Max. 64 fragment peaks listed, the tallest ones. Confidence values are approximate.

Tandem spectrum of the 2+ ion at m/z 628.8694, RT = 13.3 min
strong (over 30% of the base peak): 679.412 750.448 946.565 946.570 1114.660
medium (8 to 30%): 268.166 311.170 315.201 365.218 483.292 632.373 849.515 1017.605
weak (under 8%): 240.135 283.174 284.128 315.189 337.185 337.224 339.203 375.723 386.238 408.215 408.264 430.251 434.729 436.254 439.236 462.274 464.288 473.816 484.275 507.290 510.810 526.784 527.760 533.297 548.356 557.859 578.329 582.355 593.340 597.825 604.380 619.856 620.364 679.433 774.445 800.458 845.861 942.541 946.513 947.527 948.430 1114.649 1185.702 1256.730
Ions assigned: {"b3": 240.135, "int APV": 268.166, "a4": 283.174, "b4": 311.170, "y3": 315.201, "int APAP": 337.185, "int APVA": 339.203, "int PAPV": 365.218, "y8(2+)": 375.723, "y4": 386.238, "int PAPVA": 436.254, "int PVAPV": 464.288, "y5": 483.292, "b6": 507.290, "b7": 578.329, "y6": 582.355, "p-H2O(2+)": 619.856, "p-NH3(2+)": 620.364, "y7": 679.412, "y8": 750.448, "b9": 774.445, "y9": 849.515, "b11": 942.541, "y10": 946.570, "y11": 1017.605, "y12": 1114.660, "y13": 1185.702, "p": 1256.730}
Best match: AAPAPVAPVPAPAK (confident)
Explained intensity: 79%; Backbone bonds with an ion: 11 of 13; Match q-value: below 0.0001; Stretches of unproven order: P12-K14

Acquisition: Organism of origin: Akkermansia muciniphila ATCC BAA-835. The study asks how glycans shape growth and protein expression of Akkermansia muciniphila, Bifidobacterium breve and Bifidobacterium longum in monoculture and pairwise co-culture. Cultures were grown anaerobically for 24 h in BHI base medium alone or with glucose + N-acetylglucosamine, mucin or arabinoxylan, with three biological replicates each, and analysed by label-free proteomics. Experimental condition: strain: ATCC BAA-835; treatment: monoculture; medium: BHI base medium; material: cell pellet; time: 24 h. The peptides come from proteins digested with trypsin. Run on timsTOF Pro.